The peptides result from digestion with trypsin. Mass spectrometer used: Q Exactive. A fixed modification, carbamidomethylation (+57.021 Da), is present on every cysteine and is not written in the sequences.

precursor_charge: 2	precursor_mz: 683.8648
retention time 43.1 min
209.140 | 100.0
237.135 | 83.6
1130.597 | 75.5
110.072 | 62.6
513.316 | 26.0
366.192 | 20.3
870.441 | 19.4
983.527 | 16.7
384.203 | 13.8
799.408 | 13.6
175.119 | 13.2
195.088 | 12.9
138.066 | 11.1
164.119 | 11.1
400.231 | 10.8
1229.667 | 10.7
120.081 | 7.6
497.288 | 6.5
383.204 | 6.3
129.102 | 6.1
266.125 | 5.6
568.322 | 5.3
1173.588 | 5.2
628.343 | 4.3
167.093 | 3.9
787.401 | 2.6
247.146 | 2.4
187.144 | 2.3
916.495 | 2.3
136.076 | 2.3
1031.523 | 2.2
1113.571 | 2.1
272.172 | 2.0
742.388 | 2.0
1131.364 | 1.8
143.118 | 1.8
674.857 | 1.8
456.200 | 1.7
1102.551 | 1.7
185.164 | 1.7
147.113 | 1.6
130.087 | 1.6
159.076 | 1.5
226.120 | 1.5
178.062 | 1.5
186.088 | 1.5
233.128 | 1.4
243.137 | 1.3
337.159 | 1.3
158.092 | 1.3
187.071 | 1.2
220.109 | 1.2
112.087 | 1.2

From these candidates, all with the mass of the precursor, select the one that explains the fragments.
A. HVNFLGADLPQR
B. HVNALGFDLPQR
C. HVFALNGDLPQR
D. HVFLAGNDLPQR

(D)

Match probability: 99%
Assigned peaks: a2 209.140 | b2 237.135 | y10 1130.597 | imm(H) 110.072 | y4 513.316 | b3-18 366.192 | y8 870.441 | y9 983.527 | b3 384.203 | y7 799.408 | y1 175.119 | y3 400.231 | y11 1229.667 | imm(F) 120.081 | b4 497.288 | y3-17 383.204 | b5 568.322 | y5 628.343 | internal VF 247.146 | y10-17 1113.571 | y6 742.388 | p-18^2 674.857 | internal PQ 226.120 | y1-17 158.092 | imm(R-17) 112.087